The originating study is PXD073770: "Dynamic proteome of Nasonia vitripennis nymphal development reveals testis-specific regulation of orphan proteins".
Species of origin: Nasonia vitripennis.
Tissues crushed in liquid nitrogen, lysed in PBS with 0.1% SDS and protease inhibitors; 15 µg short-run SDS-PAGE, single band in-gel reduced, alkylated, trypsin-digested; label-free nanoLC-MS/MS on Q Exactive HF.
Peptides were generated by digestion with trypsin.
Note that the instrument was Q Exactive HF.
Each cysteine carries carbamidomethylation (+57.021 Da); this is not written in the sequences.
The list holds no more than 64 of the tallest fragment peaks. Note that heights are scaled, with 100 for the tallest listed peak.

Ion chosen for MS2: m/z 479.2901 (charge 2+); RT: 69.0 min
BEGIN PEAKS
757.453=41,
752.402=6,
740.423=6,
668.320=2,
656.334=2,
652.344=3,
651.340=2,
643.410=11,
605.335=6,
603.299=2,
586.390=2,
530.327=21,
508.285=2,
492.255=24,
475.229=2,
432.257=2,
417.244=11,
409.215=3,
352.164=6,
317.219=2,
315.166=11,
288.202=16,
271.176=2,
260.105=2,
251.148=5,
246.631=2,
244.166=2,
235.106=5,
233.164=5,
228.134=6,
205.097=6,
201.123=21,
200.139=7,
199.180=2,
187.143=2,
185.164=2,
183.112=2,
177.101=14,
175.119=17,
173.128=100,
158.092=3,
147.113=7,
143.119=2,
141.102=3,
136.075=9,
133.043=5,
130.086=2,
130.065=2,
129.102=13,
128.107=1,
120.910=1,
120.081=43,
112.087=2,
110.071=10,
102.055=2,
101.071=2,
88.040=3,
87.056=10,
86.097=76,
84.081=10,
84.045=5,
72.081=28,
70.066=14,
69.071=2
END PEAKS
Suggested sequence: SINLLELR, probability 99%
Modifications: none
Chemical formula: C42H76N12O13
Share of listed intensity explained: 58%
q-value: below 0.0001
From protein: Uncharacterized protein (A0A7M7QVH2)
Species: Nasonia vitripennis
Assignments: y1+ = 175.119 | y2+ = 288.202 | y3+ = 417.244 | y4+ = 530.327 | y5+ = 643.410 | y6+ = 757.453 | b2+ = 201.123 | b3+ = 315.166 | y1-NH3+ = 158.092 | y2-NH3+ = 271.176 | y6-NH3+ = 740.423 | b2-H2O+ = 183.112 | a2+ = 173.128 | int(IN-CO) = 200.139 | int(IN) = 228.134 | E-H2O immonium = 84.045 | L/I immonium = 86.097 | N immonium = 87.056 | E immonium = 102.055 | R-NH3 immonium = 112.087
Likely interfering peptide: HLTIADICVFSR/3 at m/z 477.92, with b2+ = 251.148 | y3+ = 409.215 | y4+ = 508.285 | b6+ = 651.340 | y5+ = 668.320